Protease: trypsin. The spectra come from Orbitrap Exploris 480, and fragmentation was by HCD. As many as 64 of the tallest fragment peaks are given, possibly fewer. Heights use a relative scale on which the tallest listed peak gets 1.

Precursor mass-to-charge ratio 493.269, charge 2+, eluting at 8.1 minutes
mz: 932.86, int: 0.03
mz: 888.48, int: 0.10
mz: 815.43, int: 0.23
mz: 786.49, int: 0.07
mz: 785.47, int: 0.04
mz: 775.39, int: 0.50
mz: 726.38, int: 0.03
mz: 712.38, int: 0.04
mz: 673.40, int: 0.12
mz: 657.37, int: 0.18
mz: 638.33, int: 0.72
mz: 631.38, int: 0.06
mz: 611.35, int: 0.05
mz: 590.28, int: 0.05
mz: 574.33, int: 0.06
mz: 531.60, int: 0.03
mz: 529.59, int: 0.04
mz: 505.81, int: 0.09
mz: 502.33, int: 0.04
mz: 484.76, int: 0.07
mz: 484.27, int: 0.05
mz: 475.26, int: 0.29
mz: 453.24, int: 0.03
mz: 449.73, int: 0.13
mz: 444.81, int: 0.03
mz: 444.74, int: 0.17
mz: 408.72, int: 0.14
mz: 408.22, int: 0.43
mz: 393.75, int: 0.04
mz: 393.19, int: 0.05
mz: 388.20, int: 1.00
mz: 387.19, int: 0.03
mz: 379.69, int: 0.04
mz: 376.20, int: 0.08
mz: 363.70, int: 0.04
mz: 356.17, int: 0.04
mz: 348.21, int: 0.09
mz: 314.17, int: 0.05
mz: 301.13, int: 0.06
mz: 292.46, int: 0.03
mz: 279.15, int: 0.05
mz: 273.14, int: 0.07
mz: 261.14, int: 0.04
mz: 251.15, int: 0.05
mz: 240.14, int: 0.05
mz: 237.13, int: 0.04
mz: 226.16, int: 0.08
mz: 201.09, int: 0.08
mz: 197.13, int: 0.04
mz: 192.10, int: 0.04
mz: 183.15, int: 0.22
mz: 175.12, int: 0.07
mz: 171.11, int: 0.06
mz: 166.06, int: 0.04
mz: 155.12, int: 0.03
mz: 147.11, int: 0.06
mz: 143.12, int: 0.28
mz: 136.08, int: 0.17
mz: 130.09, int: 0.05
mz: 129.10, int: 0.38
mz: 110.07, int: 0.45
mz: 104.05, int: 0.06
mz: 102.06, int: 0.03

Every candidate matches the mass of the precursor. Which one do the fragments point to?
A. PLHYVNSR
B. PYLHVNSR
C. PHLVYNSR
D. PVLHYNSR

Option A.

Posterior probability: 99%
Fragment ions:
110.07 imm H
136.08 imm Y
175.12 y1+
183.15 a2+
251.15 int. LH
273.14 int. HY-CO
301.13 int. HY
348.21 b3+
376.20 y3+
379.69 y6-NH3++
388.20 y6++
444.74 y7++
475.26 y4+
484.27 precursor-H2O++
484.76 precursor-NH3++
638.33 y5+
775.39 y6+
888.48 y7+